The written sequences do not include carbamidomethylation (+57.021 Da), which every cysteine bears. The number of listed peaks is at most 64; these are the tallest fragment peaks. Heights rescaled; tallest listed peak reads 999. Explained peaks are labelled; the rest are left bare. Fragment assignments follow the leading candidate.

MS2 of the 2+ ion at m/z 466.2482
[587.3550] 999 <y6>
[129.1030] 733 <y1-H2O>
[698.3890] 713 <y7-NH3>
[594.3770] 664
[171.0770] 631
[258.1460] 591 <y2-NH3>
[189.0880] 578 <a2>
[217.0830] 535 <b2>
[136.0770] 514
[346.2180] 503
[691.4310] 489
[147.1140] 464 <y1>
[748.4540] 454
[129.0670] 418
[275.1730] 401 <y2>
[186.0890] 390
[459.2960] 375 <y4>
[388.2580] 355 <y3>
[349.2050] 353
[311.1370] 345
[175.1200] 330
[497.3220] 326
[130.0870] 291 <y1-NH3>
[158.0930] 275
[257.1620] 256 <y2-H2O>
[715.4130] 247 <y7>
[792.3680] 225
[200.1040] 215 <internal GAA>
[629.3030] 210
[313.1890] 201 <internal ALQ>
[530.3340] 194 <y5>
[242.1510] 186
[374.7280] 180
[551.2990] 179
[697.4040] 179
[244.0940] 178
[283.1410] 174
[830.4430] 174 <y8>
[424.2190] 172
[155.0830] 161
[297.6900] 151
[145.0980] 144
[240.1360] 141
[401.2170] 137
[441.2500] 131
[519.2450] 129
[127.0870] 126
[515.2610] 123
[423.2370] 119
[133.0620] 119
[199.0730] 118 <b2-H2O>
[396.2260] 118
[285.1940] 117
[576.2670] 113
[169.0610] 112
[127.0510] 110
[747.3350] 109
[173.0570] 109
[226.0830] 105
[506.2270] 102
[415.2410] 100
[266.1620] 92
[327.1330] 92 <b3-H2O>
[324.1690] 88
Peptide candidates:
#1 TDQGAALQK	0.99
Theoretical neutral mass: 930.4771 Da | Bonds covered: 8 of 8 | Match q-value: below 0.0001 | Order taken from the database: none

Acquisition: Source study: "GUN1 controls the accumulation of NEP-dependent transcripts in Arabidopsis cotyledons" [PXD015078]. Taxonomy: Arabidopsis thaliana. The sample: strain: Col-0; genotype: wild type; material: seedlings (cotyledons); treatment: lincomycin; time: 6 days after sowing; extract: soluble protein fraction. Cleaved with trypsin. Mass spectrometer used: Q Exactive.